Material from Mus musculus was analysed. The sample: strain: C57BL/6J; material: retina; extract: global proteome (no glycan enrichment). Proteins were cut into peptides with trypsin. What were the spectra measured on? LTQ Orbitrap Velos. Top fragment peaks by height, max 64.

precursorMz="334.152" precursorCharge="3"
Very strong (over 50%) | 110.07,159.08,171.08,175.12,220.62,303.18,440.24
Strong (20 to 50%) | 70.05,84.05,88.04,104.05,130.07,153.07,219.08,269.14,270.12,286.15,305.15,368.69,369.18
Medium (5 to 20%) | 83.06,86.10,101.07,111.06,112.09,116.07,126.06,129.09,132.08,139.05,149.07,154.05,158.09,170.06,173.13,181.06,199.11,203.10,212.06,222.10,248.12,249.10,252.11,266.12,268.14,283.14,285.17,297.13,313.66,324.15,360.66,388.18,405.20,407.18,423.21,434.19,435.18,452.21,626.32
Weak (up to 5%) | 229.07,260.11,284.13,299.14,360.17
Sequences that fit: {"DMQWHQR": "near certain, 99%"}
Share of listed intensity explained: 53% | Bonds covered: 4 of 6 | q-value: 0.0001 | Observed mass: 999.434 Da
Fragment annotation: 175.12 (y1); 303.18 (y2); 440.24 (y3); 220.62 (y3++); 626.32 (y4); 313.66 (y4++); 158.09 (y1-NH3); 285.17 (y2-H2O); 286.15 (y2-NH3); 423.21 (y3-NH3); 305.15 (y4-NH3++); 369.18 (y5-NH3++); 229.07 (b2-H2O); 88.04 (a1); 219.08 (a2); 266.12 (int HQ); 324.15 (int WH); 452.21 (int QWH); 101.07 (immonium Q); 104.05 (immonium M); 110.07 (immonium H); 112.09 (immonium R-NH3)